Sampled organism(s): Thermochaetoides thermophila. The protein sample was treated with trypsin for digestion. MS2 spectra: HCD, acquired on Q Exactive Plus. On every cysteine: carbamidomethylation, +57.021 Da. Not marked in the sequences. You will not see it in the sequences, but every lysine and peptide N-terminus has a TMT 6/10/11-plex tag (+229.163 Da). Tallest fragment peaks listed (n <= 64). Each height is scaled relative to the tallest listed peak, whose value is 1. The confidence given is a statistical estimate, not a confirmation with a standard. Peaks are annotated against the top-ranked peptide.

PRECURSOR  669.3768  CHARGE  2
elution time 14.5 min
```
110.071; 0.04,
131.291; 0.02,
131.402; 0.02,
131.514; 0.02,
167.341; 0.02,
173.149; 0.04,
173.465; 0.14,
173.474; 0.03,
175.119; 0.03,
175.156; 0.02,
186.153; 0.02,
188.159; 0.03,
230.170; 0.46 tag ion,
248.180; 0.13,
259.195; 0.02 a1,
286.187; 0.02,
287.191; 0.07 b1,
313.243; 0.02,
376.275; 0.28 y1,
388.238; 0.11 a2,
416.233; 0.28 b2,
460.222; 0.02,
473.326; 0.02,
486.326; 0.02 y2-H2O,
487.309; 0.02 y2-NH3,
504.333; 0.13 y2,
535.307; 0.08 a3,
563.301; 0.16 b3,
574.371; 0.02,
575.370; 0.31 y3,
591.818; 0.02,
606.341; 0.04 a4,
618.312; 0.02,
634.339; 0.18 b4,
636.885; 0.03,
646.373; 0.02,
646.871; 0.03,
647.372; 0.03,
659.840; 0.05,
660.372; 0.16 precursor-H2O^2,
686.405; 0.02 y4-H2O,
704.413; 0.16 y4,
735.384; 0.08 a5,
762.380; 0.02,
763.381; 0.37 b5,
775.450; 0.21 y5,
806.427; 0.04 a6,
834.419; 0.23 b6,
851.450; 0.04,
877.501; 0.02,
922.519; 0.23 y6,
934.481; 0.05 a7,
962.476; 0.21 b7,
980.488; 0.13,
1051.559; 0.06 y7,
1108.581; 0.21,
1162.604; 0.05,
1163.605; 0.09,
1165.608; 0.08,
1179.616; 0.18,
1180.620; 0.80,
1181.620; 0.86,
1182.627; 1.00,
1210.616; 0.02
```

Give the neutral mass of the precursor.
Multiplying (m/z − 1.00728) by 2 gives a neutral mass of 1336.739 Da.

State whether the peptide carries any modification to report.
No, there is none to report.

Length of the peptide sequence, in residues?
Residue count: 8.

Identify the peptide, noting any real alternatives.
GEFAEAQK (99%)

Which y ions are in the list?
y1, y2, y3, y4, y5, y6 and y7.

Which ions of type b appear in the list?
b1, b2, b3, b4, b5, b6 and b7.

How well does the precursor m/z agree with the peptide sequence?
The calculated m/z is 669.3769, so the error is -0.2 ppm.

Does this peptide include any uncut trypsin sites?
Missed cleavages: none.